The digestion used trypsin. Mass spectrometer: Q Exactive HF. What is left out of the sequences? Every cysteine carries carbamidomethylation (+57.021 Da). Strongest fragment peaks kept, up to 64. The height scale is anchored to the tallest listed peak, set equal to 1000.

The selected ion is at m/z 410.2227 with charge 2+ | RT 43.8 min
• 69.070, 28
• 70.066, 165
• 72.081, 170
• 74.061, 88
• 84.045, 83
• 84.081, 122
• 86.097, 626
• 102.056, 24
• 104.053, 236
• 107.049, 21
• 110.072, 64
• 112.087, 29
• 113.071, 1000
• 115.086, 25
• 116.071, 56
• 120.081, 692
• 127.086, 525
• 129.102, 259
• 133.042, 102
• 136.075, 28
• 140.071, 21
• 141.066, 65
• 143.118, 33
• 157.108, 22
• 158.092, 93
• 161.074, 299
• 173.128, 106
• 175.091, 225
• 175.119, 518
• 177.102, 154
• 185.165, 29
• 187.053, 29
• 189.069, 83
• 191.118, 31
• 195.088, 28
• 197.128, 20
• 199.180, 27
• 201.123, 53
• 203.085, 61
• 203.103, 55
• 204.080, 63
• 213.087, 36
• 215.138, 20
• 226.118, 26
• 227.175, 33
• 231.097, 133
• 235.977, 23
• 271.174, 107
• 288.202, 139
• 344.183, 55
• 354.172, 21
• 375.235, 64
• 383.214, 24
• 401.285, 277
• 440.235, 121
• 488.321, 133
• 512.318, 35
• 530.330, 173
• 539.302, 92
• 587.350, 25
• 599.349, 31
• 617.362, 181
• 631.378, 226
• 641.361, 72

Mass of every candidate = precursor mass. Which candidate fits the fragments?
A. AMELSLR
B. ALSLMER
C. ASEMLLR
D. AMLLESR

A
Matched b and y ions stand at 6 for A, 1 for B, 3 for C and 3 for D.

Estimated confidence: high, 99%
Fragment assignments:
- 86.097: imm(L/I)
- 175.119: y(1)
- 104.053: imm(M)
- 175.091: a(2)
- 617.362: y(5)
- 288.202: y(2)
- 488.321: y(4)
- 271.174: y(2)-NH3
- 158.092: y(1)-NH3
- 84.045: imm(E-H2O)
- 375.235: y(3)
- 203.085: b(2)
- 599.349: y(5)-H2O
- 112.087: imm(R-NH3)
- 102.056: imm(E)
- 157.108: y(1)-H2O